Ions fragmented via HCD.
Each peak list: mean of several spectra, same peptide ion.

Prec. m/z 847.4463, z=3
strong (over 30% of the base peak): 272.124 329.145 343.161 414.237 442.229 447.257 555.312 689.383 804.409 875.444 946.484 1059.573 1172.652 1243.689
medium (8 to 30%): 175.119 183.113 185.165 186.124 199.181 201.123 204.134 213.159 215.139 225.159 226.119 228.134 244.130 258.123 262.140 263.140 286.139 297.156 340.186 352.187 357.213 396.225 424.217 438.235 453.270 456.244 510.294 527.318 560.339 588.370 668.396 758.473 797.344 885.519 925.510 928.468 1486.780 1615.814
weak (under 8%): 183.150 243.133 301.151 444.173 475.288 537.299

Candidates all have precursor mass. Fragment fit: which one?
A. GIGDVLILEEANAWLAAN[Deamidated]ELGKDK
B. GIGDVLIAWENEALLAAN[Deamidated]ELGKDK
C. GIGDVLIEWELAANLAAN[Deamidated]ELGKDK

Result: B, GIGDVLIAWENEALLAAN[Deamidated]ELGKDK. Matched b and y ions per candidate: 14 for A, 18 for B and 14 for C.

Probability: 0.99
Marked peaks: 262.140 -> y2, 447.257 -> y4, 560.339 -> y5, 689.383 -> y6, 804.409 -> y7, 875.444 -> y8, 946.484 -> y9, 1059.573 -> y10, 1172.652 -> y11, 1243.689 -> y12, 1486.780 -> y14, 1615.814 -> y15, 228.134 -> b3, 343.161 -> b4, 442.229 -> b5, 555.312 -> b6, 668.396 -> b7, 925.510 -> b9, 244.130 -> y2-H2O, 928.468 -> y9-H2O, 424.217 -> b5-H2O, 537.299 -> b6-H2O, 414.237 -> a5, 527.318 -> a6, 185.165 -> int(VL-CO), 186.124 -> int(GK), 213.159 -> int(VL), 215.139 -> int(EL-CO), 243.133 -> int(EL), 258.123 -> int(AW), 272.124 -> int(GDV), 286.139 -> int(IGD), 301.151 -> int(GKD), 444.173 -> int(ENEA)